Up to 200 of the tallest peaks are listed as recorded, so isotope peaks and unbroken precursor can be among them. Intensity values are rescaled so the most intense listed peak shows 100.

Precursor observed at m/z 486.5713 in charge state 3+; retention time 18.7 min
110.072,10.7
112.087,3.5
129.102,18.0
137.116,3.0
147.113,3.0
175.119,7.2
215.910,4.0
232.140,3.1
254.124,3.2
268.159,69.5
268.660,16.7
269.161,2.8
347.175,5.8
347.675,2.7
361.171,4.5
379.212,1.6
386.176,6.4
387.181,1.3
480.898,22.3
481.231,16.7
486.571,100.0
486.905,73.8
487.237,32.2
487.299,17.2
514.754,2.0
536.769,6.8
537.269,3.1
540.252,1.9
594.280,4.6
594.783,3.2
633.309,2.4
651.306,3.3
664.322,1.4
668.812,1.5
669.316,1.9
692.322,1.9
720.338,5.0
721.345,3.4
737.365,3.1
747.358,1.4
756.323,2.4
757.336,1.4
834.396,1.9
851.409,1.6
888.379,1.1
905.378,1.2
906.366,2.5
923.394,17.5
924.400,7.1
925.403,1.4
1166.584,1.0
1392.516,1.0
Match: NRDTPHSDFRGR
Conf.: 99%
PTMs: none; Elemental formula: C59H92N24O20; Theoretical neutral mass: 1456.6920 Da; Mass error: +0.1 ppm; Matched intensity: 84%; Bond coverage: 6 of 11; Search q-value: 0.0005; Protein match: RNA binding motif protein 6 (Rbm6, S4R1W5); Protein positions: 249-260; Organism: Mus musculus; Neutral mass: 1456.692 Da
Fragment assignments: 486.571 prec+++, 486.905 prec+++ iso1, 268.159 y4++, 487.237 prec+++ iso2, 480.898 prec-NH3+++, 923.394 b8, 481.231 prec-NH3+++ iso1, 268.660 y4++ iso1, 110.072 H immonium, 175.119 y1, 924.400 b8 iso1, 536.769 y9++, 386.176 b3, 720.338 y6-NH3, 594.280 y10++, 361.171 b6++, 112.087 R-NH3 immonium, 721.345 y6-NH3 iso1, 594.783 y10++ iso1, 254.124 b2-NH3, 232.140 y2, 537.269 y9++ iso1, 737.365 y6, 269.161 y4++ iso2, 906.366 b8-NH3, 633.309 y5-NH3, 925.403 b8 iso2, 387.181 b3 iso1, 905.378 b8-H2O

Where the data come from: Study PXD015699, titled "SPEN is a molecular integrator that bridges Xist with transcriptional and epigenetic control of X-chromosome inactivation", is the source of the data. This sample is of Mus musculus origin. Conditions of this sample: material: nuclear extract; extract: GFP-trap immunoprecipitate. Digestion enzyme: trypsin. Acquisition details: instrument Q Exactive HF-X, fragmentation HCD.